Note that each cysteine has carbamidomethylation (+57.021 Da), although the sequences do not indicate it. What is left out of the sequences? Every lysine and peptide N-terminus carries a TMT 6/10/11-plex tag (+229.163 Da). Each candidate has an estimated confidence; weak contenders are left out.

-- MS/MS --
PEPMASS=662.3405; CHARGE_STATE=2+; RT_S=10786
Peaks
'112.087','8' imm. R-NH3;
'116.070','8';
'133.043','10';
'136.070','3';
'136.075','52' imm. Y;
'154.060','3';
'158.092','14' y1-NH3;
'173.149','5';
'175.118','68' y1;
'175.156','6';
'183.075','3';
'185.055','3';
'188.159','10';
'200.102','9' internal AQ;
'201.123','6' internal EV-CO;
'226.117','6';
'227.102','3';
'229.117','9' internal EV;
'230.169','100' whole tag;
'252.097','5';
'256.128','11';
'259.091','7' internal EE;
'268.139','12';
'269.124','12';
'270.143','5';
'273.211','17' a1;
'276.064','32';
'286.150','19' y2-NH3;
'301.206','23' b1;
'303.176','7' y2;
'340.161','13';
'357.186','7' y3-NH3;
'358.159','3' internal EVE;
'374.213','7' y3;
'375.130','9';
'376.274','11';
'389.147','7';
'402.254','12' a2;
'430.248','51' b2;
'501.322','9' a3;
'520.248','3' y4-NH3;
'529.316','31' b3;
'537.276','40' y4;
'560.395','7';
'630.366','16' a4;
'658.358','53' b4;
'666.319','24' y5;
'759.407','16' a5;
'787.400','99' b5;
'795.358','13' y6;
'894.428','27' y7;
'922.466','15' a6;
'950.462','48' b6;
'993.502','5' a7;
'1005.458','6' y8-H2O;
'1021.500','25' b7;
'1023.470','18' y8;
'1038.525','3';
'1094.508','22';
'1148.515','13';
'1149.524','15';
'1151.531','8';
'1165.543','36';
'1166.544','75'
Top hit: AEVEEYAQR (confidence 0.99)
Modifications: only the fixed ones | Calculated monoisotopic mass: 1322.6669 Da | Error: -0.4 ppm | Order taken from the database: none

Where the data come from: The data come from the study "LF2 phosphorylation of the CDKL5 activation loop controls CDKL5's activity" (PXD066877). The sample was sourced from Chlamydomonas reinhardtii. The sample: method: TMT 6-plex, Q Exactive Plus. Digest: trypsin. Fragmentation technique: HCD.